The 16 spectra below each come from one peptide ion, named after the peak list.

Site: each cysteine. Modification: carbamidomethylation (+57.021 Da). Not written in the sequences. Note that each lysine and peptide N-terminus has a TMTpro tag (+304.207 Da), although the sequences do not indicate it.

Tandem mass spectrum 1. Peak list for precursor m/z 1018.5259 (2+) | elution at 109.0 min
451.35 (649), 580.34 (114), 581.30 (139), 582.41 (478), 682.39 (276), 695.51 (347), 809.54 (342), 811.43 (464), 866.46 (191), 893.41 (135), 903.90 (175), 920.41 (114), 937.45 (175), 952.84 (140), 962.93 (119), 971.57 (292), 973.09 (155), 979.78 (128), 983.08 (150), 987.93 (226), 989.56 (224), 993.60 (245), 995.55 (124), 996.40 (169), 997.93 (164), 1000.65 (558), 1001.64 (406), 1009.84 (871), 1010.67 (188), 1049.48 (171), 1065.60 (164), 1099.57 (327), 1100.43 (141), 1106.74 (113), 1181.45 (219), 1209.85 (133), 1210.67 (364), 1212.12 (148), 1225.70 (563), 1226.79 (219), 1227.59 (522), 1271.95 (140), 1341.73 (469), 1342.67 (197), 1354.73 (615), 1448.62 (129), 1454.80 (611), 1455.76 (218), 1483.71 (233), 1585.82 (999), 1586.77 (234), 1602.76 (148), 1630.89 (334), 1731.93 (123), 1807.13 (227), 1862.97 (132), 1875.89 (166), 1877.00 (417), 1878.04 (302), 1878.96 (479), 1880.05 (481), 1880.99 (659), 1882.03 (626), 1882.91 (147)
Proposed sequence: TFEECQQNLMK, 99%
Calculated monoisotopic mass: 2035.0364 Da; Precursor mass error: +0.4 ppm; Measured neutral mass: 2035.037 Da
Identified fragments: {"451.35": "y1", "582.41": "y2", "695.51": "y3", "809.54": "y4", "1065.60": "y6", "1225.70": "y7", "1354.73": "y8", "1483.71": "y9", "1630.89": "y10", "682.39": "b3", "811.43": "b4", "971.57": "b5", "1099.57": "b6", "1227.59": "b7", "1341.73": "b8", "1454.80": "b9", "1585.82": "b10", "1009.84": "p-H2O++", "1100.43": "b6 isotope", "1226.79": "y7 isotope", "1342.67": "b8 isotope", "1455.76": "b9 isotope", "1586.77": "b10 isotope"}

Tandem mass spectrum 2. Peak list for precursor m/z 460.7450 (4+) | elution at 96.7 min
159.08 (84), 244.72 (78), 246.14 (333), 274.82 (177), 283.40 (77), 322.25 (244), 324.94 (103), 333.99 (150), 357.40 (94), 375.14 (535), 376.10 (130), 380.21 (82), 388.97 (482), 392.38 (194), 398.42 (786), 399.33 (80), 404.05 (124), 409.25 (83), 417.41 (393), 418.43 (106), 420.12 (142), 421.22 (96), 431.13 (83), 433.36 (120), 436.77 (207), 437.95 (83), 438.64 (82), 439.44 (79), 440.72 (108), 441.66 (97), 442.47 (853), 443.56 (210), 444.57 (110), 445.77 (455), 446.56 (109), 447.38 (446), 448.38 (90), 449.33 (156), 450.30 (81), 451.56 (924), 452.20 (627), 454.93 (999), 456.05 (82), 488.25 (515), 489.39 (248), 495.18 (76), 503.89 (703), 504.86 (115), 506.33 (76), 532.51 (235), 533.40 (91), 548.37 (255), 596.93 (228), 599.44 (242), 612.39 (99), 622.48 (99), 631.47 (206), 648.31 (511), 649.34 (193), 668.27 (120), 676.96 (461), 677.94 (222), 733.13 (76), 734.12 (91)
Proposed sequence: SNHLHLWCLEAR, 99%
Calculated monoisotopic mass: 1838.9535 Da; Precursor mass error: -1.4 ppm; Measured neutral mass: 1838.951 Da
Identified fragments: {"246.14": "y2", "375.14": "y3", "488.25": "y4", "244.72": "y4++", "648.31": "y5", "599.44": "y9++", "445.77": "y10+++", "506.33": "b2", "322.25": "b3++", "447.38": "b5++", "503.89": "b6++", "596.93": "b7++", "398.42": "b7+++", "676.96": "b8++", "451.56": "b8+++", "159.08": "W immonium", "376.10": "y3 isotope", "649.34": "y5 isotope"}

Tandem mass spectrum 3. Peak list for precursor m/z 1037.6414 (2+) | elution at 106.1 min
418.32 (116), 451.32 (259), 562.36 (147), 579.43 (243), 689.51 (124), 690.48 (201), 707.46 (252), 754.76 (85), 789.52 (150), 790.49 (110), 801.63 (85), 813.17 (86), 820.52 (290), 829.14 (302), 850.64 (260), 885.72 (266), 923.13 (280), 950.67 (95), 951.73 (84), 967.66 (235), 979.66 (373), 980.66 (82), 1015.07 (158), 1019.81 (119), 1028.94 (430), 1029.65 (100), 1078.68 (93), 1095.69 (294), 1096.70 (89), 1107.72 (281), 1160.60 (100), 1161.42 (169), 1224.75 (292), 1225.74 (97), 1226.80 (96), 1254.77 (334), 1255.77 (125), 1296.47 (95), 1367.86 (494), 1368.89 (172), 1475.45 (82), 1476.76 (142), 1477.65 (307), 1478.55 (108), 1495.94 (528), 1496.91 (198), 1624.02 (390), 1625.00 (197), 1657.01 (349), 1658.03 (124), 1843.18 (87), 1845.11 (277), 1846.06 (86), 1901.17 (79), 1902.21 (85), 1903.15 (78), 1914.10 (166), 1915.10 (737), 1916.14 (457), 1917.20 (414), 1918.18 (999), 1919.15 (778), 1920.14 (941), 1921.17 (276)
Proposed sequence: IKEQFLQQK, 99%
Calculated monoisotopic mass: 2073.2768 Da; Precursor mass error: -4.1 ppm; Measured neutral mass: 2073.268 Da
Identified fragments: {"451.32": "y1", "579.43": "y2", "707.46": "y3", "820.52": "y4", "967.66": "y5", "1095.69": "y6", "1224.75": "y7", "1657.01": "y8", "829.14": "y8++", "418.32": "b1", "850.64": "b2", "979.66": "b3", "1107.72": "b4", "1254.77": "b5", "1367.86": "b6", "1495.94": "b7", "1624.02": "b8", "562.36": "y2-NH3", "689.51": "y3-H2O", "690.48": "y3-NH3", "950.67": "y5-NH3", "1078.68": "y6-NH3", "1028.94": "p-H2O++", "980.66": "b3 isotope", "1096.70": "y6 isotope", "1225.74": "y7 isotope", "1255.77": "b5 isotope", "1368.89": "b6 isotope", "1496.91": "b7 isotope", "1625.00": "b8 isotope", "1658.03": "y8 isotope"}

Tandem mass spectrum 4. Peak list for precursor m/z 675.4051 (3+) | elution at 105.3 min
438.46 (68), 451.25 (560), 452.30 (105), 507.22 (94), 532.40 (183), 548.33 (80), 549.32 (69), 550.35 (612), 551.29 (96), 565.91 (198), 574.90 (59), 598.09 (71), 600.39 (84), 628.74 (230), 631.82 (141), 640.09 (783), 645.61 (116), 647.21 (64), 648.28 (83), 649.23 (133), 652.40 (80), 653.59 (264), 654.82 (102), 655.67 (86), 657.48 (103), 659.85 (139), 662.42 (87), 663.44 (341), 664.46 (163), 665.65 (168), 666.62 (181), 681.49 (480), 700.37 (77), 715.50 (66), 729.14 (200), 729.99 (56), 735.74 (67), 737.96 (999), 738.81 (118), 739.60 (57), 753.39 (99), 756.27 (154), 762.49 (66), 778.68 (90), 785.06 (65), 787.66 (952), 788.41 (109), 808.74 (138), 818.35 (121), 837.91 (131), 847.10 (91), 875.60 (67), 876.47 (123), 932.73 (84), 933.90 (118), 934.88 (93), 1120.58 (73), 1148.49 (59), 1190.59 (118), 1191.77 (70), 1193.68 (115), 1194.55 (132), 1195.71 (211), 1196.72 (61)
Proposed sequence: NLQSQSSVNVIVK, 99%
Calculated monoisotopic mass: 2023.1923 Da; Precursor mass error: +0.6 ppm; Measured neutral mass: 2023.193 Da
Identified fragments: {"451.25": "y1", "550.35": "y2", "663.44": "y3", "762.49": "y4", "876.47": "y5", "875.60": "b5", "1148.49": "b8", "574.90": "b8++", "631.82": "b9++", "681.49": "b10++", "737.96": "b11++", "787.66": "b12++", "565.91": "b8-H2O++", "452.30": "y1 isotope", "551.29": "y2 isotope", "664.46": "y3 isotope"}

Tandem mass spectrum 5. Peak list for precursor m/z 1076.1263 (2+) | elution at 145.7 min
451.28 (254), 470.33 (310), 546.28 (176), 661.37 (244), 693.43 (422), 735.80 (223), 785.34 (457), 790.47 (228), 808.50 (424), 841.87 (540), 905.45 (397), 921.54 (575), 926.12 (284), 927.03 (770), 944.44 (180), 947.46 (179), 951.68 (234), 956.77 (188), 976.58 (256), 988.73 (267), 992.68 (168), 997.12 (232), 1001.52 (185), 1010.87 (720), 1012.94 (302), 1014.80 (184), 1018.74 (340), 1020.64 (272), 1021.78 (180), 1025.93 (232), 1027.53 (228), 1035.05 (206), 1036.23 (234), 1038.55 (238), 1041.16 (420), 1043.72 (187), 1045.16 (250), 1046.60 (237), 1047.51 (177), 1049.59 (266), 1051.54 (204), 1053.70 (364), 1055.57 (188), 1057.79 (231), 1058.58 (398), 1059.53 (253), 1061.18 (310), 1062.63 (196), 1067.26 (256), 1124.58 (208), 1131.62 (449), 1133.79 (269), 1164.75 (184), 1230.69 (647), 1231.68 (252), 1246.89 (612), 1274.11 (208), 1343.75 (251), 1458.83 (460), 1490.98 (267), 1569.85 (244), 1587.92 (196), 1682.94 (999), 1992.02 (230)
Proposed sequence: QLDEDLLVLDELK, 99%
Calculated monoisotopic mass: 2150.2331 Da; Precursor mass error: +2.3 ppm; Measured neutral mass: 2150.238 Da
Identified fragments: {"451.28": "y1", "693.43": "y3", "808.50": "y4", "921.54": "y5", "1020.64": "y6", "1133.79": "y7", "1246.89": "y8", "1490.98": "y10", "546.28": "b2", "661.37": "b3", "790.47": "b4", "905.45": "b5", "1131.62": "b7", "1230.69": "b8", "1343.75": "b9", "1458.83": "b10", "1001.52": "b6-NH3", "1569.85": "b11-H2O", "1682.94": "b12-H2O", "1587.92": "b11 or y11-H2O", "1067.26": "p-H2O++", "1021.78": "y6 isotope", "1231.68": "b8 isotope"}

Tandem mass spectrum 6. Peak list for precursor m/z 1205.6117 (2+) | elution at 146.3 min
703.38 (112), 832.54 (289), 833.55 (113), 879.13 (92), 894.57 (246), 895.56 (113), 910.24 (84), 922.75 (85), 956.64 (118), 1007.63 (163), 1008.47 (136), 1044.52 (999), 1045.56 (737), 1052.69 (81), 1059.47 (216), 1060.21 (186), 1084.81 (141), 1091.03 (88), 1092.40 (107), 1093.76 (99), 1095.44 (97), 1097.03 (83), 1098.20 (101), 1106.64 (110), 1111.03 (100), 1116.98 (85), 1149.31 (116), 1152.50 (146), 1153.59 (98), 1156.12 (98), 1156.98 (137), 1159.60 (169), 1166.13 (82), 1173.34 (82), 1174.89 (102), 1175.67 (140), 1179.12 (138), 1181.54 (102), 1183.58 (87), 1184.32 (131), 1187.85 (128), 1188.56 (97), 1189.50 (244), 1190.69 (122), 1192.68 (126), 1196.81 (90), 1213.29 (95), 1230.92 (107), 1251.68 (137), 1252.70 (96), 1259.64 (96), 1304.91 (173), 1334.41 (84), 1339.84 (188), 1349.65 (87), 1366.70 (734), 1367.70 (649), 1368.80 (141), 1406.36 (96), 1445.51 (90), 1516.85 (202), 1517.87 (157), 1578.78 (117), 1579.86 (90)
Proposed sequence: LTIFDEEVDPDEGLFGPGR, 90%
Calculated monoisotopic mass: 2409.2025 Da; Precursor mass error: +2.6 ppm; Measured neutral mass: 2409.209 Da
Identified fragments: {"703.38": "y7", "832.54": "y8", "1044.52": "y10", "1159.60": "y11", "1516.85": "y14", "894.57": "b5", "1152.50": "b7", "1251.68": "b8", "1366.70": "b9", "1578.78": "b11", "1196.81": "p-H2O++", "833.55": "y8 isotope", "895.56": "b5 isotope", "1045.56": "y10 isotope", "1153.59": "b7 isotope", "1252.70": "b8 isotope", "1367.70": "b9 isotope", "1517.87": "y14 isotope", "1579.86": "b11 isotope"}

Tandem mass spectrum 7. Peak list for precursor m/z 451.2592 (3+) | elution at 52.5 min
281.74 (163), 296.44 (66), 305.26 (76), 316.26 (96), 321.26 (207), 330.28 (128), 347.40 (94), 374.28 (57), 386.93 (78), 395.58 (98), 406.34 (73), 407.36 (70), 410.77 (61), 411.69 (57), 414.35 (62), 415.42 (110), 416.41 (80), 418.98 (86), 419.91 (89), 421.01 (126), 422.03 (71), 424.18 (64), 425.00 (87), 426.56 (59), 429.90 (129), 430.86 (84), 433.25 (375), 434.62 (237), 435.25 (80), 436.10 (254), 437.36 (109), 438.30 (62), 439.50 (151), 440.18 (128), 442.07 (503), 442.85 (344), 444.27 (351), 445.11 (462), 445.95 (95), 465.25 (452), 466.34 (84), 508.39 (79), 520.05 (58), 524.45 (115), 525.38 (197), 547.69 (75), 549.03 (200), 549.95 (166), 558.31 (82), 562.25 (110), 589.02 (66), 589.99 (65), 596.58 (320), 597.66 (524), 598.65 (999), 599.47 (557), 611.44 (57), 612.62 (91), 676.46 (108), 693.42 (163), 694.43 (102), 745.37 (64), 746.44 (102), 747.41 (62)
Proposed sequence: CPPPAPRPR, 99%
Calculated monoisotopic mass: 1350.7515 Da; Precursor mass error: +3.1 ppm; Measured neutral mass: 1350.756 Da
Identified fragments: {"525.38": "y4", "693.42": "y6", "347.40": "y6++", "444.27": "y8++", "465.25": "b1", "562.25": "b2", "414.35": "b5++", "437.36": "a1", "466.34": "b1 isotope"}

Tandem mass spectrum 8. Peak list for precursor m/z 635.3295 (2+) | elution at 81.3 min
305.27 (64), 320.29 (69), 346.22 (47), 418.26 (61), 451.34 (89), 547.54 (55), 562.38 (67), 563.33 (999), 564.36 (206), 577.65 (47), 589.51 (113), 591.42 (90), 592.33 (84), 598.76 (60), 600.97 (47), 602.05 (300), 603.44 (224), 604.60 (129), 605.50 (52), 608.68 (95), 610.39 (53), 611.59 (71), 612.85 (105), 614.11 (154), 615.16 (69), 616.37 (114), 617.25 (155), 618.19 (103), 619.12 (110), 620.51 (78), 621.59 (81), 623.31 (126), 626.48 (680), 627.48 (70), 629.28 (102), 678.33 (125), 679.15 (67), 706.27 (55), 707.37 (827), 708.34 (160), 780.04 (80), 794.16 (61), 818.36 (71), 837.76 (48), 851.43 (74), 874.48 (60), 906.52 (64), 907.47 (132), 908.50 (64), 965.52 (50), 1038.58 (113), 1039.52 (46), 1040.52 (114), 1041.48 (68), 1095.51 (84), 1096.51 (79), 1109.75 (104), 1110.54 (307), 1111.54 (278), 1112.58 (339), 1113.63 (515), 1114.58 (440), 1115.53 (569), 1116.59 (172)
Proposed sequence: GTEDSLMGR, 99%
Calculated monoisotopic mass: 1268.6355 Da; Precursor mass error: +7.0 ppm; Measured neutral mass: 1268.644 Da
Identified fragments: {"563.33": "y5", "678.33": "y6", "592.33": "b3", "707.37": "b4", "907.47": "b6", "1038.58": "b7", "1095.51": "b8", "346.22": "y3-NH3", "626.48": "p-H2O++", "679.15": "y6 isotope", "708.34": "b4 isotope", "1039.52": "b7 isotope"}

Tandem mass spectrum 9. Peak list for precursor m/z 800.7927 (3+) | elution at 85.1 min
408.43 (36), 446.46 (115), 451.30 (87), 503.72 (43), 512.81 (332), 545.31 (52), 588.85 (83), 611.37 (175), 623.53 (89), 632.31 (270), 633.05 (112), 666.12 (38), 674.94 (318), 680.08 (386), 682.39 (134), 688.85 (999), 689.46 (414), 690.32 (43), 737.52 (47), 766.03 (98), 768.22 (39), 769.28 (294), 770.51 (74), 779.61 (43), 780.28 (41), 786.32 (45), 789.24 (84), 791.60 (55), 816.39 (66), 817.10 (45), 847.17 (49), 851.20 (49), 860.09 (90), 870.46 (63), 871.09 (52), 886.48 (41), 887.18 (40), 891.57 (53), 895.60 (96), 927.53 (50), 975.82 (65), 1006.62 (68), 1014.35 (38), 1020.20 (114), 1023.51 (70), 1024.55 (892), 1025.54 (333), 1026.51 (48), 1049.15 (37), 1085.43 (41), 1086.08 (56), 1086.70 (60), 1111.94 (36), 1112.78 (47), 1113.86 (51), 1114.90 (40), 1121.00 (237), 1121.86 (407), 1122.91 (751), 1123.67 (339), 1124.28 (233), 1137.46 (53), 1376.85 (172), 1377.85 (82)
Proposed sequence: GPKPTSSLPGTSACK, 99%
Calculated monoisotopic mass: 2399.3664 Da; Precursor mass error: -4.2 ppm; Measured neutral mass: 2399.356 Da
Identified fragments: {"451.30": "y1", "611.37": "y2", "682.39": "y3", "769.28": "y4", "870.46": "y5", "927.53": "y6", "1024.55": "y7", "512.81": "y7++", "1020.20": "y14++", "891.57": "b3", "446.46": "b3++", "545.31": "b5++", "588.85": "b6++", "632.31": "b7++", "1376.85": "b8", "688.85": "b8++", "737.52": "b9++", "766.03": "b10++", "816.39": "b11++", "860.09": "b12++", "895.60": "b13++", "623.53": "b7-H2O++", "886.48": "b13-H2O++", "1025.54": "y7 isotope", "1377.85": "b8 isotope"}

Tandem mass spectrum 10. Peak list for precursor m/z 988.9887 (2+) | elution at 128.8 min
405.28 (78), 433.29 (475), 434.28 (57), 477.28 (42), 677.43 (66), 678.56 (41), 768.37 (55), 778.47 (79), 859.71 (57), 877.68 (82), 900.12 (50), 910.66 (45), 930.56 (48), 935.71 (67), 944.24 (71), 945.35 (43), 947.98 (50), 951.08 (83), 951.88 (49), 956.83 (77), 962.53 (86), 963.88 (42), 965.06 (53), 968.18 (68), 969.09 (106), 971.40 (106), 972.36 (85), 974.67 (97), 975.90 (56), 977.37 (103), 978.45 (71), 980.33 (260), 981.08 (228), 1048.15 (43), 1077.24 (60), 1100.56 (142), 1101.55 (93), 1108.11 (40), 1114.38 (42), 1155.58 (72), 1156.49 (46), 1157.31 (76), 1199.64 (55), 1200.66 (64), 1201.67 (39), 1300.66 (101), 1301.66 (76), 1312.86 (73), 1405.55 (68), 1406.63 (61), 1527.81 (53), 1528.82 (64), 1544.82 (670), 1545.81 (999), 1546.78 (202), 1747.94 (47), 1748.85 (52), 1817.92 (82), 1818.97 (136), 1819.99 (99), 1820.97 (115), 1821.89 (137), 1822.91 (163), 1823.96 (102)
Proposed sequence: QPFTVNSMSGFGMNR, 90%
Calculated monoisotopic mass: 1975.9569 Da; Precursor mass error: +3.0 ppm; Measured neutral mass: 1975.963 Da
Identified fragments: {"477.28": "y4", "768.37": "y7", "1100.56": "y10", "1199.64": "y11", "1300.66": "y12", "1544.82": "y14", "433.29": "b1", "677.43": "b3", "778.47": "b4", "877.68": "b5", "1527.81": "y14-NH3", "859.71": "b5-H2O", "974.67": "b6-NH3", "405.28": "a1", "980.33": "p-H2O++", "434.28": "b1 isotope", "1101.55": "y10 isotope", "1301.66": "y12 isotope"}

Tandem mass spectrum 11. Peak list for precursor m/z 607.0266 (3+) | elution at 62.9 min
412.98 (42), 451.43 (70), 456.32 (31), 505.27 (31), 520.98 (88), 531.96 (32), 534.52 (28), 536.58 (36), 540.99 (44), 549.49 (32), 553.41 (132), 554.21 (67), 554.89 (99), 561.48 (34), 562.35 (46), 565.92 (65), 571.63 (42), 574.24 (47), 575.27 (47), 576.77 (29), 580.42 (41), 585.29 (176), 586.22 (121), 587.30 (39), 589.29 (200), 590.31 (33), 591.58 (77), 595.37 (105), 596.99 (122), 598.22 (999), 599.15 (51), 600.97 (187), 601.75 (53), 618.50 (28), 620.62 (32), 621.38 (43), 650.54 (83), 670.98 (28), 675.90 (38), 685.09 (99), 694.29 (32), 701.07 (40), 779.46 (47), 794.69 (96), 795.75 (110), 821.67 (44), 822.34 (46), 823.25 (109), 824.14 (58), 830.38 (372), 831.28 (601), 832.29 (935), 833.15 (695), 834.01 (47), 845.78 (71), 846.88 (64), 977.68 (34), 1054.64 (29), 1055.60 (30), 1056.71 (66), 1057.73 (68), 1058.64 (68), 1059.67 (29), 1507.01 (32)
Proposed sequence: KSSEEAQK, 90%
Calculated monoisotopic mass: 1818.0669 Da; Precursor mass error: -4.9 ppm; Measured neutral mass: 1818.058 Da
Identified fragments: {"451.43": "y1", "650.54": "y3", "779.46": "y4", "456.32": "b3++", "520.98": "b4++", "585.29": "b5++", "685.09": "b7++", "562.35": "y2-NH3", "600.97": "p-H2O+++"}

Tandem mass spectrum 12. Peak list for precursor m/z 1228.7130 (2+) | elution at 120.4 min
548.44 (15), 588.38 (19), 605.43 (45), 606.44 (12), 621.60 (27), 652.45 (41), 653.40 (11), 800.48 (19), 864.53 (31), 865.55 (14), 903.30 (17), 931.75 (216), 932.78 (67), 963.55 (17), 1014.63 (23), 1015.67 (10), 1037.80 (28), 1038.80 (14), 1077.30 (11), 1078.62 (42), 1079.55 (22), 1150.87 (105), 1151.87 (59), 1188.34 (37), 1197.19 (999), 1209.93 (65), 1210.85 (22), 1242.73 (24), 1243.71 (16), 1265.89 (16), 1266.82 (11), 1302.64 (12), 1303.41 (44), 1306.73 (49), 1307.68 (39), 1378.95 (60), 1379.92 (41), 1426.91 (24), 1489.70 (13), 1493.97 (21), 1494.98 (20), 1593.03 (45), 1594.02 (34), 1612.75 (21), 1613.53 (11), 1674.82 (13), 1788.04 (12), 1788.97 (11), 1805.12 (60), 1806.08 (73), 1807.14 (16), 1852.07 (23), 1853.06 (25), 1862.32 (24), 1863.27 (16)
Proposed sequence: M[+15.9949]SLPDVDLDLKGPK, 99%
Calculated monoisotopic mass: 2455.4178 Da; Precursor mass error: -2.6 ppm; Measured neutral mass: 2455.411 Da
Identified fragments: {"548.44": "y2", "605.43": "y3", "1037.80": "y4", "1150.87": "y5", "1265.89": "y6", "1378.95": "y7", "1493.97": "y8", "1593.03": "y9", "1805.12": "y11", "652.45": "b3", "864.53": "b5", "963.55": "b6", "1078.62": "b7", "1306.73": "b9", "1852.07": "b11", "606.44": "y3 isotope", "653.40": "b3 isotope", "865.55": "b5 isotope", "1038.80": "y4 isotope", "1079.55": "b7 isotope", "1151.87": "y5 isotope", "1266.82": "y6 isotope", "1307.68": "b9 isotope", "1379.92": "y7 isotope", "1494.98": "y8 isotope", "1594.02": "y9 isotope", "1806.08": "y11 isotope", "1853.06": "b11 isotope"}

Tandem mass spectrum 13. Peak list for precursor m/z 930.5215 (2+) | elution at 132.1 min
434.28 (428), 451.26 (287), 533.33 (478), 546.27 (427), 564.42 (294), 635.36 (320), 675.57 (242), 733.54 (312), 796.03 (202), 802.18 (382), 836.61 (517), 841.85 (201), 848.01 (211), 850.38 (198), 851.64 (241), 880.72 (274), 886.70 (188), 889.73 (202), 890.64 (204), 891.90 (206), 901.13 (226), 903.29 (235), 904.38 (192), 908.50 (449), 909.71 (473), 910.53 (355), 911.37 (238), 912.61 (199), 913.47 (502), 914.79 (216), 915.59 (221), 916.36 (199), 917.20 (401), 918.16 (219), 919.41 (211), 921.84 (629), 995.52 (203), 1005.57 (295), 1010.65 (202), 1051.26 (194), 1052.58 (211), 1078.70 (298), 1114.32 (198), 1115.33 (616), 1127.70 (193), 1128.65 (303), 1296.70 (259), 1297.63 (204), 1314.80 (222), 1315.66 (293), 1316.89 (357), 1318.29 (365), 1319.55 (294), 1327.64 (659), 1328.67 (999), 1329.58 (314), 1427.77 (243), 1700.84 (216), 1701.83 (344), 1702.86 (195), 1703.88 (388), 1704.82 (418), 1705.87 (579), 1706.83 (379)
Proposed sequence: ALEDFEATDLK, 90%
Calculated monoisotopic mass: 1859.0173 Da; Precursor mass error: +6.0 ppm; Measured neutral mass: 1859.028 Da
Identified fragments: {"451.26": "y1", "564.42": "y2", "851.64": "y5", "1127.70": "y7", "733.54": "b4", "880.72": "b5", "1296.70": "b9", "546.27": "y2-H2O", "1052.58": "a7", "921.84": "p-H2O++", "1297.63": "b9 isotope"}

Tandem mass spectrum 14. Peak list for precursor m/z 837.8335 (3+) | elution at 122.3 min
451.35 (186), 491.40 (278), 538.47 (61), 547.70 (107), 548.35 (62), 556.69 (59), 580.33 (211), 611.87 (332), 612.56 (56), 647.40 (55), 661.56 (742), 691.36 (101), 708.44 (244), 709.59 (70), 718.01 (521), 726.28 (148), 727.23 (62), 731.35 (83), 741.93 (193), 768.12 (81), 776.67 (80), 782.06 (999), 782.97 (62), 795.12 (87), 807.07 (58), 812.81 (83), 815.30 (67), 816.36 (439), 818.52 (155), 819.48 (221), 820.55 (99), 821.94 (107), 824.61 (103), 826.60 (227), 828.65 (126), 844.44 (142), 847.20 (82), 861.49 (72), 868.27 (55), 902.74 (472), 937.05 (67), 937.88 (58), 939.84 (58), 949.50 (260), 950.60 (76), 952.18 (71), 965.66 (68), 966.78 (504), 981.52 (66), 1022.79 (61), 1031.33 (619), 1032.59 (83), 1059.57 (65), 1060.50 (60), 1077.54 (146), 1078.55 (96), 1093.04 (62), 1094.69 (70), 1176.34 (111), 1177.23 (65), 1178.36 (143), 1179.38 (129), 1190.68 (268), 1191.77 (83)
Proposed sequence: AQQVLHLQVLQLQQEK, 99%
Calculated monoisotopic mass: 2510.4830 Da; Precursor mass error: -1.7 ppm; Measured neutral mass: 2510.479 Da
Identified fragments: {"451.35": "y1", "580.33": "y2", "708.44": "y3", "949.50": "y5", "1077.54": "y6", "1190.68": "y7", "731.35": "b4", "844.44": "b5", "981.52": "b6", "491.40": "b6++", "1094.69": "b7", "611.87": "b8++", "661.56": "b9++", "718.01": "b10++", "782.06": "b11++", "902.74": "b13++", "966.78": "b14++", "1031.33": "b15++", "691.36": "y3-NH3", "818.52": "y4-H2O", "819.48": "y4-NH3", "820.55": "y4-NH3 isotope", "950.60": "y5 isotope", "1078.55": "y6 isotope", "1191.77": "y7 isotope"}

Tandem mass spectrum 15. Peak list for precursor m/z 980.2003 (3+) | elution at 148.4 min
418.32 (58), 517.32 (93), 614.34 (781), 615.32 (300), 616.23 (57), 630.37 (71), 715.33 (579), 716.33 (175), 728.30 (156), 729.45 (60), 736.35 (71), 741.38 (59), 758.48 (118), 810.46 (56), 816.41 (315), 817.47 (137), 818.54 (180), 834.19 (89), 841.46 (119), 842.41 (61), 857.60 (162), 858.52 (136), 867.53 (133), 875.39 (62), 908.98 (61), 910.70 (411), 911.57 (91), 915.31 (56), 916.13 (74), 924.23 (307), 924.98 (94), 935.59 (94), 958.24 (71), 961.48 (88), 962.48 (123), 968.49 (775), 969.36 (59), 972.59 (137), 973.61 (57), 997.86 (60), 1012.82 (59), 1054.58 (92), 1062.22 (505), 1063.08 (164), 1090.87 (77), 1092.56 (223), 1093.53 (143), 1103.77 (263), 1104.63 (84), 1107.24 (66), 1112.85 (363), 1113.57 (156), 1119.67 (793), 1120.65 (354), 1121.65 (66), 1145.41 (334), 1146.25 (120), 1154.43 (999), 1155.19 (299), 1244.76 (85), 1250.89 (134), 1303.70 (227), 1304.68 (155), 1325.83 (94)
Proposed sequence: IVLQVDFPSPAFDIIYTTPQVDR, 99%
Calculated monoisotopic mass: 2937.5813 Da; Precursor mass error: -0.7 ppm; Measured neutral mass: 2937.579 Da
Identified fragments: {"614.34": "y5", "715.33": "y6", "816.41": "y7", "1092.56": "y9", "818.54": "y14++", "910.70": "y16++", "418.32": "b1", "630.37": "b3", "758.48": "b4", "857.60": "b5", "972.59": "b6", "1119.67": "b7", "1303.70": "b9", "736.35": "b11++", "867.53": "b13++", "924.23": "b14++", "1062.22": "b16++", "1112.85": "b17++", "961.48": "y8-H2O", "962.48": "y8-NH3", "741.38": "b4-NH3", "1103.77": "b17-H2O++", "517.32": "b2 or y4", "615.32": "y5 isotope", "716.33": "y6 isotope", "817.47": "y7 isotope", "973.61": "b6 isotope", "1093.53": "y9 isotope", "1120.65": "b7 isotope", "1304.68": "b9 isotope"}

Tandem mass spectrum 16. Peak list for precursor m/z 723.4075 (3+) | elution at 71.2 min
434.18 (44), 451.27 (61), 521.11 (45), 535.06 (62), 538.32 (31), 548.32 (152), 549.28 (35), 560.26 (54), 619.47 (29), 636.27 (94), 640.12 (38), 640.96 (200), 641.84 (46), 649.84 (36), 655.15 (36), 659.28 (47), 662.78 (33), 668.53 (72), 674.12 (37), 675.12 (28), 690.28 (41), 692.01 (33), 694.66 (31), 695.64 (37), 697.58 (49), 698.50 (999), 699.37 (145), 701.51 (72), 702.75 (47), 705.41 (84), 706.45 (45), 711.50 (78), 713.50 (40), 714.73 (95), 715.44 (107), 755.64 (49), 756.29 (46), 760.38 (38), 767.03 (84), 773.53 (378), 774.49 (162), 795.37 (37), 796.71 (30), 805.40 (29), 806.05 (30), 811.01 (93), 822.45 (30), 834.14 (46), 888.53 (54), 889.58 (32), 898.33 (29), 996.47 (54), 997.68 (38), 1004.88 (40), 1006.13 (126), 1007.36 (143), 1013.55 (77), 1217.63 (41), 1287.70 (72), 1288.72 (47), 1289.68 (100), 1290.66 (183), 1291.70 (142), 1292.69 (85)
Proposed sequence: SEDKPDDPQPK, 99%
Calculated monoisotopic mass: 2167.1942 Da; Precursor mass error: +3.0 ppm; Measured neutral mass: 2167.201 Da
Identified fragments: {"451.27": "y1", "548.32": "y2", "773.53": "y4", "888.53": "y5", "767.03": "y8++", "521.11": "b2", "636.27": "b3", "640.96": "b6++", "698.50": "b7++", "811.01": "b9++", "549.28": "y2 isotope", "774.49": "y4 isotope", "889.58": "y5 isotope"}

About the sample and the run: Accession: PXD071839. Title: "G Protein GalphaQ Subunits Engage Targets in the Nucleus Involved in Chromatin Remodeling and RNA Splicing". Species of origin: Homo sapiens. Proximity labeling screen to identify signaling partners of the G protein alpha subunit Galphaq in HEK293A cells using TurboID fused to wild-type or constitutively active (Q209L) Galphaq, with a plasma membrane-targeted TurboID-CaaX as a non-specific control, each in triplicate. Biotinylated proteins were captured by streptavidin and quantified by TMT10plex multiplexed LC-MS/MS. Sample details: strain: HEK293A; material: cells; extract: streptavidin pulldown of biotinylated proteins; multiplexed conditions: Galphaq(Q209L)-TurboID, Galphaq(wild type)-TurboID, TurboID-CaaX control. Enzyme used for proteolysis: trypsin. Instrument: Orbitrap Fusion; fragmentation: CID. MS2 resolution: low (0.5 m/z tolerance).